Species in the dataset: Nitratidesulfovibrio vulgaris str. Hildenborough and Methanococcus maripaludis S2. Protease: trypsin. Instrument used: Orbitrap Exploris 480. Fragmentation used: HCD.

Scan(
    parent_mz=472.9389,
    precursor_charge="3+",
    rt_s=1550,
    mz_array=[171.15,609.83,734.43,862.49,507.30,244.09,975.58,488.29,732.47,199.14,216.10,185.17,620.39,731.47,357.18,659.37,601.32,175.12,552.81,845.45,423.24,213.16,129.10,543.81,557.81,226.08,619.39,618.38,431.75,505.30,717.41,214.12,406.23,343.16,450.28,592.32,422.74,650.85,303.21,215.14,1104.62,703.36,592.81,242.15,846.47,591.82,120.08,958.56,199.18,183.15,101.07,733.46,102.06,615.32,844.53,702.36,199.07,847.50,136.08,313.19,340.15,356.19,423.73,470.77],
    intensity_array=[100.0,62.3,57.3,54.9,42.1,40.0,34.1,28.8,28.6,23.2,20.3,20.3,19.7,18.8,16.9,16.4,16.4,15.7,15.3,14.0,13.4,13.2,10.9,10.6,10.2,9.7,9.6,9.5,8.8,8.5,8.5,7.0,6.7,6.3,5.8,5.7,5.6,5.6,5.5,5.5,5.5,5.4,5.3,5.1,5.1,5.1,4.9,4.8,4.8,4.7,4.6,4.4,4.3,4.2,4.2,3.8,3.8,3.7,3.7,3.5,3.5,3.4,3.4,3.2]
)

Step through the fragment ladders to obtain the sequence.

Precursor m/z 472.9389 at 3+ works out to 1415.795 Da neutral mass.

Start at 19.018 (water plus a proton) and follow the y series from the C-terminus:
y1 175.12: +156.10 = R
y2 303.21: +128.09 = K
y3 450.28: +147.07 = F
y4 507.30: +57.02 = G
y5 620.39: +113.09 = L/I
y6 734.43: +114.04 = N
y7 862.49: +128.06 = Q
y8 975.58: +113.09 = L/I
y9 1104.62: +129.04 = E
MH+ minus the last y ion: 312.18 = unidentified residues

Series: b; read from: N-terminus; start: a proton (1.007):
b2 199.14: +198.13 = a mass that would fit V + V
b3 313.19: +114.05 = N

Result: (198.13 Da)NELQNLGFKR, incomplete where a mass is shown. Read L as L or I.

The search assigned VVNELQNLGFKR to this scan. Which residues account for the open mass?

VV accounts for the 198.13 gap (calc. 198.137).
Whole peptide: calculated 1415.788 Da, measured 1415.795.

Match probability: 99%
Fragment ions: 171.15 a2 | 609.83 y10(2+) | 734.43 y6 | 862.49 y7 | 507.30 y4 | 244.09 int NE | 975.58 y8 | 488.29 y8(2+) | 199.14 b2 | 216.10 int NE-CO | 620.39 y5 | 357.18 int NEL | 659.37 y11(2+) | 601.32 y10-NH3(2+) | 175.12 y1 | 552.81 y9(2+) | 423.24 y7-NH3(2+) | 543.81 y9-H2O(2+) | 226.08 int NE-H2O | 431.75 y7(2+) | 717.41 y6-NH3 | 214.12 int VN | 343.16 int VNE | 450.28 y3 | 650.85 y11-NH3(2+) | 303.21 y2 | 1104.62 y9 | 242.15 int LQ | 120.08 F immonium | 101.07 Q immonium | 102.06 E immonium | 313.19 b3 | 356.19 int LQN
Probably mixed in: VLLIVTGTK [z=2] - 213.16 b2 | 406.23 y4 | 505.30 y5 | 618.38 y6 | 731.47 y7